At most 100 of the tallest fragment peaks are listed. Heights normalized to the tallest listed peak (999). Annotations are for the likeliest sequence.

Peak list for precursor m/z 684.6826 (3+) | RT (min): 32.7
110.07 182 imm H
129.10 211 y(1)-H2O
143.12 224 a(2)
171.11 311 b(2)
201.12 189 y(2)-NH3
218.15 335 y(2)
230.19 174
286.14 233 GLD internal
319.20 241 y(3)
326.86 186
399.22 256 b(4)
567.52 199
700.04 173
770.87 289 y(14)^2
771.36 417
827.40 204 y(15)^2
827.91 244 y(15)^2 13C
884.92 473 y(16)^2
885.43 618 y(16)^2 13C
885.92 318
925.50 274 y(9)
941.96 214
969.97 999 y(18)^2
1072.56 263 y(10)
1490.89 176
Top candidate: LGLDIDESHFYTSALATAK
Certainty: confident
Modified residues: none; Calculated monoisotopic mass: 2051.0211 Da; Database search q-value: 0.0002; Order not fixed by the main ion series: D6-H9, Y11-A16, A18-K19

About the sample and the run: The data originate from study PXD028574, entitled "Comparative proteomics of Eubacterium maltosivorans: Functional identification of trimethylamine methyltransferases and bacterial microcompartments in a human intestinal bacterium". Taxon: Eubacterium maltosivorans. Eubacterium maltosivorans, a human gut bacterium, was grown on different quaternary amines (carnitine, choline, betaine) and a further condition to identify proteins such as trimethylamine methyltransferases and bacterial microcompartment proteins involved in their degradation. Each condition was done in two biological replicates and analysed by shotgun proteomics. The sample: material: cells; medium: basal medium with 2.5 g/L peptone and 2.5 g/L yeast extract; time: late exponential phase. The digestion used trypsin. Measured on Orbitrap Exploris 480 (HCD).